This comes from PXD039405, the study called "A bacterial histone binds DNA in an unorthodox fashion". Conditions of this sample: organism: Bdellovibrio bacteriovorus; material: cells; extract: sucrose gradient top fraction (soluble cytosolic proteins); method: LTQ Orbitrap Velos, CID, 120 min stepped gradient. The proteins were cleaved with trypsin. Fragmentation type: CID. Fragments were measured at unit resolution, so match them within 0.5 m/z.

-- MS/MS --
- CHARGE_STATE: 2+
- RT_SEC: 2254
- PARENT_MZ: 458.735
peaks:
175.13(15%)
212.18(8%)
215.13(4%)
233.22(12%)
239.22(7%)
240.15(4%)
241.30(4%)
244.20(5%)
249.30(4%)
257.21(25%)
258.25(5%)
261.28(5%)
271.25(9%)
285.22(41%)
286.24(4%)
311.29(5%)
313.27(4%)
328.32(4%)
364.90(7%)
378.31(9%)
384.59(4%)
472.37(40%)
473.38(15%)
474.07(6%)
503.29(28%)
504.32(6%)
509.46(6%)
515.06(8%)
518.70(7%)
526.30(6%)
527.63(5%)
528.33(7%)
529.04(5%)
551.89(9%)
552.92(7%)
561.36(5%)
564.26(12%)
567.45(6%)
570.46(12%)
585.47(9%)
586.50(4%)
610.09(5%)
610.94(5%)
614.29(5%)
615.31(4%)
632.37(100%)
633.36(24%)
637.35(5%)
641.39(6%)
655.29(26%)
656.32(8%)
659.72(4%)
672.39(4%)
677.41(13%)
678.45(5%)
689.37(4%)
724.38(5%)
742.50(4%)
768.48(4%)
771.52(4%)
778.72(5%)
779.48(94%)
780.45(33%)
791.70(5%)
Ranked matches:
* HFENLTR	99%
Molecular formula: C40H61N13O12
Monoisotopic mass: 915.4563 Da
Share of listed intensity explained: 51%
Bond coverage: 6 of 6
Protein: tRNA modification GTPase MnmE (mnmE, Q6MGL5)
Residues: 417-423
Organism: Bdellovibrio bacteriovorus
Neutral mass: 915.455 Da
Order not fixed by the main ion series: none
Marked peaks: 632.37: y5, 779.48: y6, 285.22: b2, 780.45: y6 13C, 503.29: y4, 257.21: a2, 633.36: y5 13C, 175.13: y1, 528.33: b4, 641.39: b5, 504.32: y4 13C, 724.38: b6-H2O, 742.50: b6